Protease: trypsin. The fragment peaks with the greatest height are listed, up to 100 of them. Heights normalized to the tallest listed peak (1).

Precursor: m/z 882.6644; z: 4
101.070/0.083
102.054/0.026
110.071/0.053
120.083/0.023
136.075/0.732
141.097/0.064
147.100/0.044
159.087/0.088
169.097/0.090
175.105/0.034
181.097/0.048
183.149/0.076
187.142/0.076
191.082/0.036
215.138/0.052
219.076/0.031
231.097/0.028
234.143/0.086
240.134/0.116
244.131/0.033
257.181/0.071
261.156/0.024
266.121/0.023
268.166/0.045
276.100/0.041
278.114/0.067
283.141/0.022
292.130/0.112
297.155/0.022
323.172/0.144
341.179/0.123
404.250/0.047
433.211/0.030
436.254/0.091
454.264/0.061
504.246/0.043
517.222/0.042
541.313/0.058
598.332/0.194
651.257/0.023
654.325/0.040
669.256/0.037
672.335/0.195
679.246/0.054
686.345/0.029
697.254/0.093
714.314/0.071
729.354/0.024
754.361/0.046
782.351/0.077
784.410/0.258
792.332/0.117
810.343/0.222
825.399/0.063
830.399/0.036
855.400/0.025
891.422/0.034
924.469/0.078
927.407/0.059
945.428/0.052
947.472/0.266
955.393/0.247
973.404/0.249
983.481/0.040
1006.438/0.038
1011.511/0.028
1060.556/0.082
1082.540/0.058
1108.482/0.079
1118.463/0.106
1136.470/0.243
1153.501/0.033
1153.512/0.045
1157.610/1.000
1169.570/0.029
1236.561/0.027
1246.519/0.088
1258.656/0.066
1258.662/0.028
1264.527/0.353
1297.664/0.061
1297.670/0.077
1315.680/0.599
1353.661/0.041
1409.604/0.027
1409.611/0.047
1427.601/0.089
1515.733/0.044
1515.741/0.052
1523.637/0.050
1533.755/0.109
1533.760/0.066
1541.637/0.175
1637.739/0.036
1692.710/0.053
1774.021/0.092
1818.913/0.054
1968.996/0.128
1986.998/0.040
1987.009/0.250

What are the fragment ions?
y2 +SK = 234.143; y4 +AV = 404.250; y5 +H = 541.313; y6 +G = 598.332; y7 +W = 784.410; y8 +Y = 947.472; y9 +L = 1060.556; y10 +P = 1157.610; y11 +T = 1258.656; y12 +G = 1315.680; y13 +W(diox) = 1533.755; y16 +ATI = 1818.913; y18 +PA = 1987.009; b5 = 697.254; b6 +L = 810.343; b7 +Y = 973.404; b8 +Y = 1136.470; b9 +Q = 1264.527; b10 +Y = 1427.601; b11 +N = 1541.637; y12-H2O = 1297.670; y13-H2O = 1515.741; y18-H2O = 1968.996; b5-H2O = 679.246; b6-H2O = 792.332; b7-H2O = 955.393; b8-H2O = 1118.463; b9-H2O = 1246.519; b13-NH3 = 1692.710; a1 = 102.054; a2 = 231.097; a6 = 782.351; int(PA) = 169.097; int(TI-CO) = 187.142; int(TI) = 215.138; int(PAA) = 240.134; int(AAT) = 244.131; int(W(diox)G) = 276.100; int(YN) = 278.114; int(NPA) = 283.141; int(YQ) = 292.130; int(PAAT) = 341.179; int(TIW(diox)) = 433.211; int(PAATI) = 454.264; int(ATIW(diox)) = 504.246; int(PAATIW(diox)) = 672.335; Q immonium = 101.070; H immonium = 110.071; Y immonium = 136.075

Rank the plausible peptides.
EEDWHLYYQYNPAATIW(diox)GTPLYWGHAVSK
ID confidence: 90%
Could also be: none found

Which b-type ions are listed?
b5, b6, b7, b8, b9, b10 and b11.

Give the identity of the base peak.
m/z 1157.610: y10, the last 10 residues (PLYWGHAVSK), charge 1+.

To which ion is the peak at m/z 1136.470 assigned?
At m/z 1136.470 the ion is b8, which denotes the first 8 residues (EEDWHLYY), charge 1+.

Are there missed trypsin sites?
Missed sites: 0.